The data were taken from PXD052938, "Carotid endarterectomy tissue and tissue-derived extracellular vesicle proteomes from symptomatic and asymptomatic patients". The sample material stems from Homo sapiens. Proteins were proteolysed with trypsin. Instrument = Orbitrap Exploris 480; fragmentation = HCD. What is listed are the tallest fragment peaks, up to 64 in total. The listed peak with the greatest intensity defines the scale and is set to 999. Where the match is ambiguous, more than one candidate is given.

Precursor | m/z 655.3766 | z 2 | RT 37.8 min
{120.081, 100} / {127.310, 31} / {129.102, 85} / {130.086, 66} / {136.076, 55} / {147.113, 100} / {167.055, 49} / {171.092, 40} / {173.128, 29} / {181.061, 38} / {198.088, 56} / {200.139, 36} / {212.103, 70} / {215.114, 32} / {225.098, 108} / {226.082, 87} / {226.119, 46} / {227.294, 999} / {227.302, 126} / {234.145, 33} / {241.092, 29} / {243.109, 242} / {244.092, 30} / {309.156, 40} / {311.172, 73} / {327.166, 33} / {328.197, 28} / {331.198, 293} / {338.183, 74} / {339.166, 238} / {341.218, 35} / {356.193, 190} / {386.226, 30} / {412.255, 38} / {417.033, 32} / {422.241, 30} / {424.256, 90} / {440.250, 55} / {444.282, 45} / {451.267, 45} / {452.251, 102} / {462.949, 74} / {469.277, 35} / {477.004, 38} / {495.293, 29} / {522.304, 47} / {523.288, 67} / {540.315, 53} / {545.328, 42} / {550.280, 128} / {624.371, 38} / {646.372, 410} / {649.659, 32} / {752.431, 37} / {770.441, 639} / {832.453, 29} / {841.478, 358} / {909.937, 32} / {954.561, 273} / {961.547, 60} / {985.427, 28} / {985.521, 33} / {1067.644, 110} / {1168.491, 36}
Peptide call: QNLLAPQTLPSK
Confidence: almost certain
Chemical formula: C58H100N16O18
Precursor error: -1.1 ppm
Matched intensity: 63%
Bond coverage: 9 of 11
Protein: Isoform 2 of Osteopontin (SPP1, P10451-5)
Protein positions: 52-63
Taxon: Homo sapiens
Measured neutral mass: 1308.739 Da
Order not fixed by the main ion series: Q1-N2, P6-Q7
What each peak is: 147.113: y1, 234.145: y2, 331.198: y3, 444.282: y4, 545.328: y5, 770.441: y7, 841.478: y8, 954.561: y9, 1067.644: y10, 243.109: b2, 356.193: b3, 469.277: b4, 540.315: b5, 129.102: y1-H2O, 130.086: y1-NH3, 752.431: y7-H2O, 225.098: b2-H2O, 226.082: b2-NH3, 338.183: b3-H2O, 339.166: b3-NH3, 451.267: b4-H2O, 452.251: b4-NH3, 522.304: b5-H2O, 523.288: b5-NH3, 961.547: b9-H2O, 215.114: a2, 328.197: a3, 646.372: parent-H2O++, 226.119: int. PQ, 309.156: int. PQT-H2O, 327.166: int. PQT, 341.218: int. NLL, 412.255: int. NLLA, 440.250: int. PQTL